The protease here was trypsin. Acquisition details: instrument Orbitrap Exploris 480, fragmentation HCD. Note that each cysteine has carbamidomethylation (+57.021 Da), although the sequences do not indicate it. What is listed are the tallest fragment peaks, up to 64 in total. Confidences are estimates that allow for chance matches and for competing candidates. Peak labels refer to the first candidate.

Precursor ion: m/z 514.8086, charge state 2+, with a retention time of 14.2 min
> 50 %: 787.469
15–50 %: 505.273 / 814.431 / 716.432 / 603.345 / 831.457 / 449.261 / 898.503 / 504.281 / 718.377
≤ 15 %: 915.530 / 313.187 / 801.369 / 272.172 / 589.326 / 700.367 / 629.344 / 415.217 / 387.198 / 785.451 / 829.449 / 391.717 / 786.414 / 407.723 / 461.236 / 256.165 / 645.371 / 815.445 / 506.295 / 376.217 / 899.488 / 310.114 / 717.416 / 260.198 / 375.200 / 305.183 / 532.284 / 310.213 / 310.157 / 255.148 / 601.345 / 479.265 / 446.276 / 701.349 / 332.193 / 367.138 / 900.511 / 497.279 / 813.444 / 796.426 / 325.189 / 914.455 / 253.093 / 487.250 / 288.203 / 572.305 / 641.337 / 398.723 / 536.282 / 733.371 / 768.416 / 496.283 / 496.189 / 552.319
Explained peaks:
ion	m/z
y3 +SAK	305.183
y4 +A	376.217
y5 +Q	504.281
y6 +V	603.345
y7 +L	716.432
y8 +A	787.469
y9 +Q	915.530
b3 +IQA	313.187
y5-17	487.250
y9-17	898.503
y9-18^2+	449.261
precursor-17^2+	506.295
Candidate: IQALVQASAK, 99%
Mass error: +0.1 ppm
Matched intensity: 36%
Bond coverage: 7 of 9
Precursor neutral mass: 1027.603 Da